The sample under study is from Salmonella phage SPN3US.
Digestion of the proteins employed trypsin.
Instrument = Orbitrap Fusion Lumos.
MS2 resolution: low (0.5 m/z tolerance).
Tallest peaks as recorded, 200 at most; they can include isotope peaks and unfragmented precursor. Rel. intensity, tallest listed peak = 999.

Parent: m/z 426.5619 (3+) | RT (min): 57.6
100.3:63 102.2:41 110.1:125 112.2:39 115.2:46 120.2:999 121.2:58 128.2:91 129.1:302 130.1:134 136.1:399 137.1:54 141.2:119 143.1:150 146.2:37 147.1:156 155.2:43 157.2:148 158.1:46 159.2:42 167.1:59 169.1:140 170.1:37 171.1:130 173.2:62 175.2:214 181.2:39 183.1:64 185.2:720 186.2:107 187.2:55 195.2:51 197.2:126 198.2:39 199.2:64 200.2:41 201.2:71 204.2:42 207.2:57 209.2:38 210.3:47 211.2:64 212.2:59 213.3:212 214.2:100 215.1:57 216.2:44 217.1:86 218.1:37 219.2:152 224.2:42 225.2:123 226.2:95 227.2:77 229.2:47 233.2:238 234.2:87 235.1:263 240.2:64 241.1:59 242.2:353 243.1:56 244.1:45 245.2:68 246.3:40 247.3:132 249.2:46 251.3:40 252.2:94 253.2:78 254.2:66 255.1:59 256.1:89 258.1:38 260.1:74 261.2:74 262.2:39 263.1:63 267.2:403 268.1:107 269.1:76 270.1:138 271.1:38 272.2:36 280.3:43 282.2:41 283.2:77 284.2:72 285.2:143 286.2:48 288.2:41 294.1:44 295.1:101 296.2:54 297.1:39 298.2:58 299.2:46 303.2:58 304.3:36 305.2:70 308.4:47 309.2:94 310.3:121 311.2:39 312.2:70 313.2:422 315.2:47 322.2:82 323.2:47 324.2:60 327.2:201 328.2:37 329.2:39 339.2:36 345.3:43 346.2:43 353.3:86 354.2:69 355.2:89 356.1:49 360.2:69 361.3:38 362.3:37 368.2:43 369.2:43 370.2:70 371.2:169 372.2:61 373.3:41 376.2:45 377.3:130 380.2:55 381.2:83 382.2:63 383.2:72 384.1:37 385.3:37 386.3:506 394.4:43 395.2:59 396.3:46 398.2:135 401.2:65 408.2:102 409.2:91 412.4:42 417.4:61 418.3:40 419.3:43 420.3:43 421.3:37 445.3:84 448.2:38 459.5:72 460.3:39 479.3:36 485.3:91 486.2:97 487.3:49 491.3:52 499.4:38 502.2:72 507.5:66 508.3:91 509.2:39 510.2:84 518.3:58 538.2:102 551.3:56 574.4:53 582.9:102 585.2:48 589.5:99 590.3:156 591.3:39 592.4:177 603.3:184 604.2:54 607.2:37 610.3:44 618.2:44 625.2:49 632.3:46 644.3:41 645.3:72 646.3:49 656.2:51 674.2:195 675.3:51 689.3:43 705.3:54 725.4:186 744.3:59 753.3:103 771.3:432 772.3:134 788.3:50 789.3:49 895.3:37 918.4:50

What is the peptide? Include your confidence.
IVFFPATMHSK
P(correct): 0.99

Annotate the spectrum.
110.1 -> imm. H, 120.2 -> imm. F, 129.1 -> y1-H2O, 147.1 -> y1, 185.2 -> a2, 213.3 -> b2, 217.1 -> y2-NH3, 360.2 -> b3, 371.2 -> y3, 372.2 -> y3 M+1, 386.3 -> y7++, 445.3 -> b8-H2O++, 502.2 -> y4, 582.9 -> y10++, 603.3 -> y5, 604.2 -> y5 M+1, 674.2 -> y6, 675.3 -> y6 M+1, 771.3 -> y7, 772.3 -> y7 M+1

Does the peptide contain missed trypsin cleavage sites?
None.

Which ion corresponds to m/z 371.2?
The signal at m/z 371.2 is annotated y3: the last 3 residues (HSK), charge 1+.

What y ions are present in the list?
y1, y3, y4, y5, y6, y7 and y10.

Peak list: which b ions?
b2 and b3.